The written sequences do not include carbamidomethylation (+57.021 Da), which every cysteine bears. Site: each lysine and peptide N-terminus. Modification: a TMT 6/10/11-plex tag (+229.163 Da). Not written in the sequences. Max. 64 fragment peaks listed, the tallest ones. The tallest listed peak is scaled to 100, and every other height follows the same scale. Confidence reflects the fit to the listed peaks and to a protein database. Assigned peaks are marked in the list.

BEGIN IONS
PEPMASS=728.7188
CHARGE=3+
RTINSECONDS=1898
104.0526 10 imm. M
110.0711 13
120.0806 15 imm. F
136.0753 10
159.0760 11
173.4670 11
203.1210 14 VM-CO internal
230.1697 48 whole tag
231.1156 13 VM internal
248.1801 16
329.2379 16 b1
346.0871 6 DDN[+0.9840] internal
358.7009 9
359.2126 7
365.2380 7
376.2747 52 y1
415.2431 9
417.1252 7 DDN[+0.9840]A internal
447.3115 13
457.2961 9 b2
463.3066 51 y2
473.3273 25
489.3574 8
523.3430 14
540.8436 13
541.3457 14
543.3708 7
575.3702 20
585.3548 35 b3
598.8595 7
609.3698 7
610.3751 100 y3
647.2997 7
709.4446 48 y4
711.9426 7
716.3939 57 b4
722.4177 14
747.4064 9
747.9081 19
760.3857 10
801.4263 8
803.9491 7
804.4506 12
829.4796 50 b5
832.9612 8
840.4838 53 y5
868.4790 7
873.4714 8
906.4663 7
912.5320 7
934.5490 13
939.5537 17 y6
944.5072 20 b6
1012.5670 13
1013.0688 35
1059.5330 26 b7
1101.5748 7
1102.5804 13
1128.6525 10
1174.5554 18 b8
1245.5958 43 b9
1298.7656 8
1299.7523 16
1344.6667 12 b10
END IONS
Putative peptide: VQQMIDDN[+0.9840]AVMVFSK [99%]
Formula: C90[13C]8H160N20[15N]2O29S2
Bonds covered: 14 of 14
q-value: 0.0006
Protein match: Glutaredoxin domain-containing protein (CTHT_0068860, G0SH63)
Protein's organism: Chaetomium thermophilum
Precursor neutral mass: 2183.135 Da
Stretches of unproven order: none

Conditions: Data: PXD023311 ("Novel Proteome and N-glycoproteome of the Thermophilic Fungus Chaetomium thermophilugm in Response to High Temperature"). Sampled organism(s): Thermochaetoides thermophila. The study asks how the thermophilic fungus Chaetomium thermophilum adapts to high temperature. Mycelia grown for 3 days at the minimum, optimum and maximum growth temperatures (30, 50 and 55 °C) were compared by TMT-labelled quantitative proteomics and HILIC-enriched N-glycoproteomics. Conditions of this sample: strain: CGMCC 3.17990; material: mycelium; medium: CCM medium; time: 3 days growth; temperature: 30, 50 and 55 °C mixed in one TMT set; fraction: 1. The protease used was trypsin. Recorded with HCD fragmentation (instrument: Q Exactive Plus).